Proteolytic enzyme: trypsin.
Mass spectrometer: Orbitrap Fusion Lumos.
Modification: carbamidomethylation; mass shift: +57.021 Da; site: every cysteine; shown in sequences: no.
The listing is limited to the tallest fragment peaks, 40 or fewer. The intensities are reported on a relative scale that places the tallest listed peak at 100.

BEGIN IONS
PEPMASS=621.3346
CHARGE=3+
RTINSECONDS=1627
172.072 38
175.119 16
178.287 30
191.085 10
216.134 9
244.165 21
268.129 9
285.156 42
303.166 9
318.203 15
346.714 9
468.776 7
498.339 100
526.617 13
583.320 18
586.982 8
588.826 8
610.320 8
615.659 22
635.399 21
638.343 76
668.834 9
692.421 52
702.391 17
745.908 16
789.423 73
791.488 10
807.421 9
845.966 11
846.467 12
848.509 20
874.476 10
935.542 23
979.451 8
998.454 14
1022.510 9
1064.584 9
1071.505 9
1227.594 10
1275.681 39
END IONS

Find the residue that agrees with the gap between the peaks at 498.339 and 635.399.
Here the gap is 137.060, a match for histidine (H) with its residue mass of 137.059.

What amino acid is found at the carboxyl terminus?
Arginine, symbol R.

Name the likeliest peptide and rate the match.
NGLSSKPNESGVGHPILR, probability 99%

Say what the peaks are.
b2	172.072
y1	175.119
SK internal	216.134
b3-17	268.129
b3	285.156
SSK internal	303.166
y5^2	318.203
y6^2	346.714
y4	498.339
y15^3	526.617
y17^3	583.320
precursor-17^3	615.659
y5	635.399
y12^2	638.343
y6	692.421
y13^2	702.391
y14^2	745.908
y15^2	789.423
y7	791.488
y16^2	845.966
y16^2+i	846.467
y8	848.509
y17^2	874.476
y9	935.542
y10	1064.584
b11	1071.505
b13	1227.594
y12	1275.681